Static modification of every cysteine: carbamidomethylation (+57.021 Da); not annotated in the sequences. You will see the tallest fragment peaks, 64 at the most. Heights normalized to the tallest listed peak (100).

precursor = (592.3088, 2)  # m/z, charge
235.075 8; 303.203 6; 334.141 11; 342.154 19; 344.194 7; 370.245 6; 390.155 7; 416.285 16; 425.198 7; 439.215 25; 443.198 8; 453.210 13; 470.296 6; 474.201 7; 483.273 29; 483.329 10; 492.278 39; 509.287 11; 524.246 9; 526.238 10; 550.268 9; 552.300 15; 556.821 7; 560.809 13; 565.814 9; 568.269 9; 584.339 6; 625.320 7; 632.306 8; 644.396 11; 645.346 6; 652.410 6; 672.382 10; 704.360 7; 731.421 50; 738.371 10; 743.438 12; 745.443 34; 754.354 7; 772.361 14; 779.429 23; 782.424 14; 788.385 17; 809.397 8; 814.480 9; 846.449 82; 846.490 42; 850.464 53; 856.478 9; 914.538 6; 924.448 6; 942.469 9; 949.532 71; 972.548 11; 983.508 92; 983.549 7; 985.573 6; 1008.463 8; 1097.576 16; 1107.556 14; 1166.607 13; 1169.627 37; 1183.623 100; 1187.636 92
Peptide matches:
#1 SM[Oxidation]VANLLYEK, probability 98%
Monoisotopic mass: 1182.5955 Da
Backbone bonds with an ion: 5 of 9
Specificity: one end was not made by the enzyme
Order not fixed by the main ion series: S1-M2, N5-L6, Y8-K10
Fragment ions:
m/z 949.532: y8
m/z 850.464: y7
m/z 439.215: y3
m/z 779.429: y6
m/z 552.300: y4
m/z 334.141: b3
m/z 235.075: b2
m/z 632.306: b6

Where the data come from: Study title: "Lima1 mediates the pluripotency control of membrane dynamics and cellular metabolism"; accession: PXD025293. Taxonomy: Mus musculus. The digesting enzyme was trypsin. The spectra were recorded on timsTOF Pro. Note that fragments of known charge are reported as if singly charged.